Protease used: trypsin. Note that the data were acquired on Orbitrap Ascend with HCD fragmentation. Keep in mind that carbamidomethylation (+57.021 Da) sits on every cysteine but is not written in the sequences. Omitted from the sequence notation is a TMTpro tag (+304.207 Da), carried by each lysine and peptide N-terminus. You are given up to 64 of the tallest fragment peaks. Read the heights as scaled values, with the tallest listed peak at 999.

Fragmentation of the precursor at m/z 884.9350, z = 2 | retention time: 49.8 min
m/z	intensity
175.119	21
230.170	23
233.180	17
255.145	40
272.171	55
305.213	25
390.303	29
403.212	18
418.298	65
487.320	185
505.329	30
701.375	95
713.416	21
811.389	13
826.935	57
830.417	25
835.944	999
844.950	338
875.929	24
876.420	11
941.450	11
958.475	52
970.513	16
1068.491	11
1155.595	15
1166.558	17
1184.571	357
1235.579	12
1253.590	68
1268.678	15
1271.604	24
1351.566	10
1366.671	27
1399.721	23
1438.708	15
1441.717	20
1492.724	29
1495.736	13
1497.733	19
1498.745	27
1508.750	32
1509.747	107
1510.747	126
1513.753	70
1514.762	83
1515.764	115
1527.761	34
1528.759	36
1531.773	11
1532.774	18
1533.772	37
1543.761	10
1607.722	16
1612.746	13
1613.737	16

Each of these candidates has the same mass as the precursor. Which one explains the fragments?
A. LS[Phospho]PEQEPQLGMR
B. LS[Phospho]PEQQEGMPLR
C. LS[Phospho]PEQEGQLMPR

Choice C (LS[Phospho]PEQEGQLMPR).

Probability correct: 99%
Peak annotations:
y1	175.119
y2	272.171
y3	403.212
y6	701.375
y7	830.417
y8	958.475
y10	1184.571
y11	1351.566
b1	418.298
b4	811.389
b6	1068.491
y2-NH3	255.145
y8-NH3	941.450
y10-H2O	1166.558
b2-H3PO4	487.320
b4-H3PO4	713.416
b6-H3PO4	970.513
b8-H3PO4	1155.595
b9-H3PO4	1268.678
b10-H3PO4	1399.721
a1	390.303
precursor-H3PO4²⁺	835.944
precursor-H2O²⁺	875.929
precursor-NH3²⁺	876.420
cleaved tag	305.213